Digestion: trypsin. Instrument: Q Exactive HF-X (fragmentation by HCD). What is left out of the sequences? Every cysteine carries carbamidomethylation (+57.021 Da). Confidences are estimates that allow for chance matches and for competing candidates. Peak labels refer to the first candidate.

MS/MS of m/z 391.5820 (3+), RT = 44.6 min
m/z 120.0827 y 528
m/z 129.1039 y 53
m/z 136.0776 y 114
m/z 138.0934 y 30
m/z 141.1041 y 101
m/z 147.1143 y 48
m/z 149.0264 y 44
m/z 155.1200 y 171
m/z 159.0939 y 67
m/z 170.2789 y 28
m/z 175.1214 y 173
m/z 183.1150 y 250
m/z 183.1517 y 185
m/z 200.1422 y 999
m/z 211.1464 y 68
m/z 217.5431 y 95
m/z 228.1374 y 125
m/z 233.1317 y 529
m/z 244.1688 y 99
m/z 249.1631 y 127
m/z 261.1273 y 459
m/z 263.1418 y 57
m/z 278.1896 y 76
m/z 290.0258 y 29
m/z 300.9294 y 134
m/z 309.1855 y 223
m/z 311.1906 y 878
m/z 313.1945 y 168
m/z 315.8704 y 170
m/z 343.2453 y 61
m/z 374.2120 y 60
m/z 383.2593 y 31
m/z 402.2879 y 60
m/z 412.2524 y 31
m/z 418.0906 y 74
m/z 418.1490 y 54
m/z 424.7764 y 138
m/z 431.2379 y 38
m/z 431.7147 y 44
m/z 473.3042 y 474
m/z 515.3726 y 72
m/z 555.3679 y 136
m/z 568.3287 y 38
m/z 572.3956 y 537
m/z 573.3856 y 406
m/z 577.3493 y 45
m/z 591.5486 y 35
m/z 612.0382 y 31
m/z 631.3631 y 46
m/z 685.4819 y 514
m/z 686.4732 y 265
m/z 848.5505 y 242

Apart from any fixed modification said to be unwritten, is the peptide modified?
No modification to report.

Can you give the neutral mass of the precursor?
First m/z − 1.00728, then × 3: 1171.724 Da.

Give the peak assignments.
y1 = 175.1214; y3 = 402.2879; y4 = 515.3726; y5 = 572.3956; y6 = 685.4819; y6++ = 343.2453; y7 = 848.5505; y7++ = 424.7764; y8++ = 473.3042; y8+++ = 315.8704; b2 = 228.1374; y5-NH3 = 555.3679; y5-NH3++ = 278.1896; a2 = 200.1422; int LPY = 374.2120; int PYIG = 431.2379; Y immonium = 136.0776

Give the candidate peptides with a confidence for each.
{"NLPYIGIVKR": "99%"}